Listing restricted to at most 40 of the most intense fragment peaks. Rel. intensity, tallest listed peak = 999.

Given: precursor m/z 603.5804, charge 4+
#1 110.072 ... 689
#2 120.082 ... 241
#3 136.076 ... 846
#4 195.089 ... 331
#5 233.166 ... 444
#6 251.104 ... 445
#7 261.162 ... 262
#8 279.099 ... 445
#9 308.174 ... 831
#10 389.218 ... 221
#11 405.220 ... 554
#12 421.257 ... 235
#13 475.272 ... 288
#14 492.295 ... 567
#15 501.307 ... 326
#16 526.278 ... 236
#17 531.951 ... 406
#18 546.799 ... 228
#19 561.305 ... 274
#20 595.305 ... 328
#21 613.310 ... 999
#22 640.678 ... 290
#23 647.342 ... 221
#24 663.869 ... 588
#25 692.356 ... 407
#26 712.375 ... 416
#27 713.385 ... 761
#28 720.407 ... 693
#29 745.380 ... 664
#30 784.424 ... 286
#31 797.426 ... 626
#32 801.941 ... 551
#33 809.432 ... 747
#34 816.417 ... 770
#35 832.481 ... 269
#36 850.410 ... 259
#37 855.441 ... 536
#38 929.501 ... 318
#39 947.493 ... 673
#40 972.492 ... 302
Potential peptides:
1) IGHLAPLSTVEHAIYPVSHNQK, probability 0.99
Modifications: none
Formula: C109H171N31O31
Monoisotopic mass: 2410.2757 Da
Error: +6.9 ppm
Matched intensity: 55%
Bonds covered: 12 of 21
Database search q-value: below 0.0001
Order taken from the database: I1-H3, P6-L7, S8-E11, H12-A13, N20-K22
Fragment assignments:
#1 110.072 ... 689 (immonium H)
#2 120.082 ... 241 (unknown)
#3 136.076 ... 846 (immonium Y)
#4 195.089 ... 331 (internal GH)
#5 233.166 ... 444 (unknown)
#6 251.104 ... 445 (unknown)
#7 261.162 ... 262 (unknown)
#8 279.099 ... 445 (unknown)
#9 308.174 ... 831 (b3)
#10 389.218 ... 221 (y3)
#11 405.220 ... 554 (y7++)
#12 421.257 ... 235 (b4)
#13 475.272 ... 288 (unknown)
#14 492.295 ... 567 (b5)
#15 501.307 ... 326 (unknown)
#16 526.278 ... 236 (y4)
#17 531.951 ... 406 (unknown)
#18 546.799 ... 228 (unknown)
#19 561.305 ... 274 (unknown)
#20 595.305 ... 328 (y5-H2O)
#21 613.310 ... 999 (y5)
#22 640.678 ... 290 (y17+++)
#23 647.342 ... 221 (y11++)
#24 663.869 ... 588 (b13++)
#25 692.356 ... 407 (unknown)
#26 712.375 ... 416 (y6)
#27 713.385 ... 761 (unknown)
#28 720.407 ... 693 (b14++)
#29 745.380 ... 664 (unknown)
#30 784.424 ... 286 (unknown)
#31 797.426 ... 626 (unknown)
#32 801.941 ... 551 (b15++)
#33 809.432 ... 747 (y7)
#34 816.417 ... 770 (unknown)
#35 832.481 ... 269 (unknown)
#36 850.410 ... 259 (unknown)
#37 855.441 ... 536 (y15++)
#38 929.501 ... 318 (unknown)
#39 947.493 ... 673 (unknown)
#40 972.492 ... 302 (y8)

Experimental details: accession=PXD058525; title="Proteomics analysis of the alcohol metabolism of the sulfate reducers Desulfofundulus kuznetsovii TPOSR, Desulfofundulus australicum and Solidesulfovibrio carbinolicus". The sample: material: cells; genotype: wild type; treatment: electron donor: ethanol; dose: 20 mM; medium: sulfate basal medium with cobalt and vitamin B12; time: mid-exponential phase. Proteolysis was carried out with trypsin. Acquisition: HCD on Orbitrap Exploris 480.